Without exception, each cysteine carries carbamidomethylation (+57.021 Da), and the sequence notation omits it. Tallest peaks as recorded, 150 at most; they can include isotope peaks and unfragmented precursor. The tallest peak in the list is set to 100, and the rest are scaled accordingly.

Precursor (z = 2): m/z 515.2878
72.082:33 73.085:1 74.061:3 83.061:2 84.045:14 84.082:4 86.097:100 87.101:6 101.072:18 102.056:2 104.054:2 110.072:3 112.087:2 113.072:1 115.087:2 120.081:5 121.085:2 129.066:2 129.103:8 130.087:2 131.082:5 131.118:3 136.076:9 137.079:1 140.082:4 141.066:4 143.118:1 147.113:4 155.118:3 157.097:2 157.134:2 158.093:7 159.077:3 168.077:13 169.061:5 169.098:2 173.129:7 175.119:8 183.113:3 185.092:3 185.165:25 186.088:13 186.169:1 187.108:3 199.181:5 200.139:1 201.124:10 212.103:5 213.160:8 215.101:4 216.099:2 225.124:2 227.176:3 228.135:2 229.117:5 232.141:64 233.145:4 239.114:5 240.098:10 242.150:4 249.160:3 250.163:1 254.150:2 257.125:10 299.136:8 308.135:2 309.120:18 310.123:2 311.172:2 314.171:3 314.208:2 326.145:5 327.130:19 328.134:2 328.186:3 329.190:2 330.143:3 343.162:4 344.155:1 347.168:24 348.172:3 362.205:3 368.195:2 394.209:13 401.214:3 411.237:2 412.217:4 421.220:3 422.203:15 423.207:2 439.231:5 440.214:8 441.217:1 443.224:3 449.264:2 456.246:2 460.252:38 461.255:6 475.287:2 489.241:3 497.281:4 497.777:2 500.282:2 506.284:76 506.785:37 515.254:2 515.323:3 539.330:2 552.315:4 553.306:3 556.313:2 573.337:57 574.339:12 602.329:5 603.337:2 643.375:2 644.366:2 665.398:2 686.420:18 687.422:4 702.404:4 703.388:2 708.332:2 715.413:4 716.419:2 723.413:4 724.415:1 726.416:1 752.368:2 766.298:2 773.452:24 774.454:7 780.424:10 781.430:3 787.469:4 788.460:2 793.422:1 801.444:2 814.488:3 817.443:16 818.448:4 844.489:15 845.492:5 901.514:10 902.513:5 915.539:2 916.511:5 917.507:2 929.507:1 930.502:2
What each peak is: 175.119 = y1 +R, 232.141 = y2 +G, 347.168 = y3 +D, 460.252 = y4 +I, 573.337 = y5 +L, 686.420 = y6 +L, 773.452 = y7 +S, 844.489 = y8 +A, 901.514 = y9 +G, 186.088 = b2 +QG, 257.125 = b3 +A, 344.155 = b4 +S, 330.143 = y3-NH3, 443.224 = y4-NH3, 556.313 = y5-NH3, 168.077 = b2-H2O, 169.061 = b2-NH3, 239.114 = b3-H2O, 240.098 = b3-NH3, 326.145 = b4-H2O, 327.130 = b4-NH3, 439.231 = b5-H2O, 440.214 = b5-NH3, 552.315 = b6-H2O, 665.398 = b7-H2O, 780.424 = b8-H2O, 101.072 = a1, 158.093 = a2, 506.284 = precursor-H2O 2+, 129.066 = GA internal, 131.082 = AS-CO internal, 141.066 = AS-H2O internal, 159.077 = AS internal, 173.129 = SL-CO internal, 183.113 = SL-H2O internal, 199.181 = LL-CO internal, 201.124 = SL internal, 216.099 = GAS internal, 227.176 = LL internal, 229.117 = ID internal, 314.208 = SLL internal, 84.045 = Imm-Q-NH3, 86.097 = Imm-L/I, 112.087 = Imm-R-NH3, 87.101 = Imm-L/I iso1, 233.145 = y2 iso1, 328.134 = b4-NH3 iso1, 348.172 = y3 iso1, 441.217 = b5-NH3 iso1, 461.255 = y4 iso1, 506.785 = precursor-H2O 2+ iso1, 574.339 = y5 iso1, 687.422 = y6 iso1, 774.454 = y7 iso1, 781.430 = b8-H2O iso1, 845.492 = y8 iso1, 902.513 = y9 iso1
Rank 1: QGASLLIDGR (0.99)
Modifications: none; Theoretical neutral mass: 1028.5615 Da; Error: -0.4 ppm; Explained intensity: 67%; Cleavages seen: 9 of 9; Stretches of unproven order: none
Another precursor seems to contribute: VDVLINAER (2+), giving 215.101 = b2, 314.171 = b3, 489.241 = y4, 602.329 = y5, 715.413 = y6, 814.488 = y7, 929.507 = y8

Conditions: Material from Photorhabdus laumondii was analysed. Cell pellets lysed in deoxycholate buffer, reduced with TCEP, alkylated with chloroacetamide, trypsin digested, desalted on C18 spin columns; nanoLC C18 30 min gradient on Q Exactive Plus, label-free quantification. Peptides were produced with trypsin as the protease.